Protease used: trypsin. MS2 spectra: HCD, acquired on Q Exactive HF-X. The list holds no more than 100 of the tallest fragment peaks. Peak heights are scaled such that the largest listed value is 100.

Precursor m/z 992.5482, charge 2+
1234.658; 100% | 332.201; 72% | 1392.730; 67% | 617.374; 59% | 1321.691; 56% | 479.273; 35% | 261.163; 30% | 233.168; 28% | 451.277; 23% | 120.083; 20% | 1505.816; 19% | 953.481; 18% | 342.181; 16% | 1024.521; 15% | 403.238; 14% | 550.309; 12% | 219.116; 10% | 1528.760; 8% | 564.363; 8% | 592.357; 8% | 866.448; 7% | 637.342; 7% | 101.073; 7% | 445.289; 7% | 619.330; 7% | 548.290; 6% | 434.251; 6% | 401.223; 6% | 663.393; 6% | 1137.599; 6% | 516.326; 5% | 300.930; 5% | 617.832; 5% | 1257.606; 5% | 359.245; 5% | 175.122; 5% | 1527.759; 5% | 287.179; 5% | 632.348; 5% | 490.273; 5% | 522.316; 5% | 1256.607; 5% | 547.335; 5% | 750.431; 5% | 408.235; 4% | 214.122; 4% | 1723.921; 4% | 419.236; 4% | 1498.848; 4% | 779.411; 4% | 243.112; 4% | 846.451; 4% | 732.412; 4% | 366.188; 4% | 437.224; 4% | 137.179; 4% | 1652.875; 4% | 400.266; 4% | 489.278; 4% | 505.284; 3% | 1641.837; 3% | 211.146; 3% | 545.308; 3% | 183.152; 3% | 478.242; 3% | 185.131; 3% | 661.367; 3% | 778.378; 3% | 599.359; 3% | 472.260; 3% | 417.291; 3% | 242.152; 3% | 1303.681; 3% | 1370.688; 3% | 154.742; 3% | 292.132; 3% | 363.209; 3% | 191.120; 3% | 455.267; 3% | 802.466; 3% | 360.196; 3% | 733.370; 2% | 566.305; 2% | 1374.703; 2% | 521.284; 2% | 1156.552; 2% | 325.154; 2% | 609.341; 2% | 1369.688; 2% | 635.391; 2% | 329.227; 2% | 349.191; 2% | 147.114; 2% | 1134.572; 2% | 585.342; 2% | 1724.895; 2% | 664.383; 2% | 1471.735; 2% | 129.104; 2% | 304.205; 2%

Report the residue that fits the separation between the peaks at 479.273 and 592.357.
gap=113.084; residue=leucine or isoleucine (L/I); residue mass=113.084

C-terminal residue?
R, that is, arginine.

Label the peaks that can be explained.
120.08 immonium F
175.12 y1
183.15 int PL-CO
185.13 int IA
191.12 int AF-CO
211.15 int PL
219.12 int AF
233.17 a2
261.16 b2
292.13 int FSG
304.21 a3
332.20 b3
359.25 y3
403.24 int AFIA
419.24 int FIAS
445.29 int IAFI
451.28 a4
479.27 b4
545.31 y5
564.36 a5
592.36 b5
617.83 y12 2+
632.35 y6
663.39 b6
732.41 b7-H2O
750.43 b7
779.41 y7
866.45 y8
953.48 y9
1024.52 y10
1137.60 y11
1234.66 y12
1303.68 y13-H2O
1321.69 y13
1392.73 y14
1505.82 y15
1652.88 y16
1723.92 y17

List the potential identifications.
FIAFIASPLASSFSGEALR [99%]

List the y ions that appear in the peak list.
y1, y3, y5, y6, y7, y8, y9, y10, y11, y12, y13, y14, y15, y16 and y17.

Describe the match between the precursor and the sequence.
The theoretical value, m/z 992.5306, yields a relative error of +17.8 ppm.

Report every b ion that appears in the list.
b2, b3, b4, b5, b6 and b7.

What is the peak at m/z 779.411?
The peak at m/z 779.411 belongs to y7, i.e. the last 7 residues (FSGEALR), charge 1+.